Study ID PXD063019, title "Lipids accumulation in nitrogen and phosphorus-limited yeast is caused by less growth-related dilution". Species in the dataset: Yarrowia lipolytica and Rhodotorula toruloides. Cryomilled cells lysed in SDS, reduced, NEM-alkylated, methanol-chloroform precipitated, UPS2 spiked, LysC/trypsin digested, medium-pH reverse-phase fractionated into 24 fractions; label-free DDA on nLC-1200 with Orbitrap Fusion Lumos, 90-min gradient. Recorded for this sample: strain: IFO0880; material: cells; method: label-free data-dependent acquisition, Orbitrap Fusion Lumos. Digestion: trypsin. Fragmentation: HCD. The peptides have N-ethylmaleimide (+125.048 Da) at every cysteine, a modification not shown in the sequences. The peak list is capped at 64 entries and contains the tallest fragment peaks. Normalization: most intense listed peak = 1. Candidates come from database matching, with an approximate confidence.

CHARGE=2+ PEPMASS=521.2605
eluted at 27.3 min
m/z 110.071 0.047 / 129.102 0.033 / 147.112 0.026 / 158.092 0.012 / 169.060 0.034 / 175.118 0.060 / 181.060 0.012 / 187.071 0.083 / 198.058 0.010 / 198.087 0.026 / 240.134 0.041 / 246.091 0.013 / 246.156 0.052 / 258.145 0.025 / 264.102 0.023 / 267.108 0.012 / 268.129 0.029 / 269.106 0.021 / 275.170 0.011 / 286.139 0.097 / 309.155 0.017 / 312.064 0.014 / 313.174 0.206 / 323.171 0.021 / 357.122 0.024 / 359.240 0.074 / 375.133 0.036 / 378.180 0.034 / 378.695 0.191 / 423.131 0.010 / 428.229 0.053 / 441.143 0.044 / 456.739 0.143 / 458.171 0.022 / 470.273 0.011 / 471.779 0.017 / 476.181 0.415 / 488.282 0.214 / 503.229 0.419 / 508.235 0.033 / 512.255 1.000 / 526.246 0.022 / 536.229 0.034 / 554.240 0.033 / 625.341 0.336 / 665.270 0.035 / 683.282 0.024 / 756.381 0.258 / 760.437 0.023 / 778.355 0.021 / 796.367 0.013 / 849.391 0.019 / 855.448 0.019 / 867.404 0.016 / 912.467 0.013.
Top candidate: EGVMHEIAR
How sure: 99%
Alternative assignments: nothing close
Modifications: none; Calculated mass: 1040.5073 Da; Precursor mass error: -0.8 ppm; Intensity explained: 71%; Cleavages seen: 8 of 8; Observed mass: 1040.506 Da
Fragment annotation:
  110.071 immonium H
  158.092 y1-NH3
  169.060 b2-H2O
  175.118 y1
  187.071 b2
  246.156 y2
  258.145 a3
  267.108 HE internal
  268.129 b3-H2O
  269.106 MH internal
  286.139 b3
  313.174 y5 2+
  359.240 y3
  378.695 y6 2+
  428.229 y7 2+
  456.739 y8 2+
  470.273 y4-H2O
  488.282 y4
  512.255 precursor-H2O 2+
  526.246 a5
  536.229 b5-H2O
  554.240 b5
  625.341 y5
  665.270 b6-H2O
  683.282 b6
  756.381 y6
  778.355 b7-H2O
  796.367 b7
  849.391 b8-H2O
  855.448 y7
  867.404 b8
  912.467 y8